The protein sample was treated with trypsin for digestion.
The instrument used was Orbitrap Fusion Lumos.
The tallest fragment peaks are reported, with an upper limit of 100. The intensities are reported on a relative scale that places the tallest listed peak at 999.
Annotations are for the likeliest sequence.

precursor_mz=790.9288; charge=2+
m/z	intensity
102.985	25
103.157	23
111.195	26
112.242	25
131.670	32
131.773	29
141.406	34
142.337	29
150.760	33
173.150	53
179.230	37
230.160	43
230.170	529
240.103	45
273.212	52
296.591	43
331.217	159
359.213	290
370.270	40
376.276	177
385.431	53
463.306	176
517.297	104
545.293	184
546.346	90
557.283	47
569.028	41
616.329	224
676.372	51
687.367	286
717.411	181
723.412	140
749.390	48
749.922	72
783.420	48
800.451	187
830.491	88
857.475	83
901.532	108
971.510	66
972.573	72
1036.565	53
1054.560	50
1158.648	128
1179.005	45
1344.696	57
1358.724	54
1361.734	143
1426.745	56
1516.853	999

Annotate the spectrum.
230.170: whole tag, 359.213: b1, 687.367: b4, 616.329: b3, 800.451: b5, 545.293: b2, 717.411: y5-CH4SO, 376.276: y1, 463.306: y2, 331.217: a1, 1158.648: y9-CH4SO, 901.532: y7-CH4SO, 517.297: a2, 546.346: y3-CH4SO, 830.491: y6-CH4SO, 857.475: b6, 972.573: y8-CH4SO, 971.510: b7, 1036.565: y8

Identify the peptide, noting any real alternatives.
* [+229.1629]-EWAALGNM[+15.9949]SK[+229.1629], 99%

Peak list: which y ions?
y1, y2 and y8.

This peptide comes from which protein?
Golgi resident protein GCP60 (ACBD3, A0A8C0SB69), residues 145 to 154.